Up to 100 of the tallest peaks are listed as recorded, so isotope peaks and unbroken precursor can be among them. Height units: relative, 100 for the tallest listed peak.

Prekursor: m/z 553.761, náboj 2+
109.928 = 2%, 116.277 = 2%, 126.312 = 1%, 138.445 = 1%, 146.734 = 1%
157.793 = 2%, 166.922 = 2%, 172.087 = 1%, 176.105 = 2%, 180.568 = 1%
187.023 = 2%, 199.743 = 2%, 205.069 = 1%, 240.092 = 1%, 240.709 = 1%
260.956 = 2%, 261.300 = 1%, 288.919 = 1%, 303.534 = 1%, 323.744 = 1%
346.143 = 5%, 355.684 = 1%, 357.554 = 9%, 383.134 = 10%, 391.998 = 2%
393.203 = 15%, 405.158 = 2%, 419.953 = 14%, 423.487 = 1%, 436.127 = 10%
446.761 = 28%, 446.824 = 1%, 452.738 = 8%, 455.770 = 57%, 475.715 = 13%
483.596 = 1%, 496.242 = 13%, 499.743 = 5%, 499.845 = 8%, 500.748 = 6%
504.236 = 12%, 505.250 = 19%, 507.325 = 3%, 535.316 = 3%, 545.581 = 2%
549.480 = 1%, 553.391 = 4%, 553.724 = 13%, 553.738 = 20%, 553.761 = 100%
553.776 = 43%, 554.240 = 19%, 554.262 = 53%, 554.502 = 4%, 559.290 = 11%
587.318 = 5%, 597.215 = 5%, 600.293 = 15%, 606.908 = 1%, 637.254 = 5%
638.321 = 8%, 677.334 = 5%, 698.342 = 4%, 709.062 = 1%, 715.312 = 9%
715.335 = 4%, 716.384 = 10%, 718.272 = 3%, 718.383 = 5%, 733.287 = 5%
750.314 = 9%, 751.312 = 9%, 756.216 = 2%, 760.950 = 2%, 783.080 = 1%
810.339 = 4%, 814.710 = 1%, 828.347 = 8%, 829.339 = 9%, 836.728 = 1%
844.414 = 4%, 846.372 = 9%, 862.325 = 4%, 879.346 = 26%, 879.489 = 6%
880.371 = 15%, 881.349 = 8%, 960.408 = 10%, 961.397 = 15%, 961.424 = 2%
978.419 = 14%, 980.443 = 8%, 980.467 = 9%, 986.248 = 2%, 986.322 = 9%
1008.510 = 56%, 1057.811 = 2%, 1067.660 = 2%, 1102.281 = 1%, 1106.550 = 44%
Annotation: 750.314 is y6, 879.346 is y7, 978.419 is y8, 600.293 is b5, 715.335 is b6, 846.372 is b7, 960.408 is b8, 733.287 is y6-NH3, 862.325 is y7-NH3, 961.397 is y8-NH3, 828.347 is b7-H2O, 829.339 is b7-NH3, 553.761 is prec^2, 554.262 is prec^2 isotope, 751.312 is y6 isotope
What it could be: {"KVENEDMNK": 0.99}
Share of listed intensity explained: 31%; Bond coverage: 7 of 8; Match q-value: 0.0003; Source protein: Septin-2 (SEPTIN2, Q15019); Neutral mass: 1105.507 Da; Order taken from the database: N4-E5

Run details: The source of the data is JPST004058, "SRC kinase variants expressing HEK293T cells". This one is from Homo sapiens. Sample conditions: strain: HEK293T; material: cell lysate; extract: TiO2 phosphopeptide enrichment. Proteins were subjected to digestion with trypsin.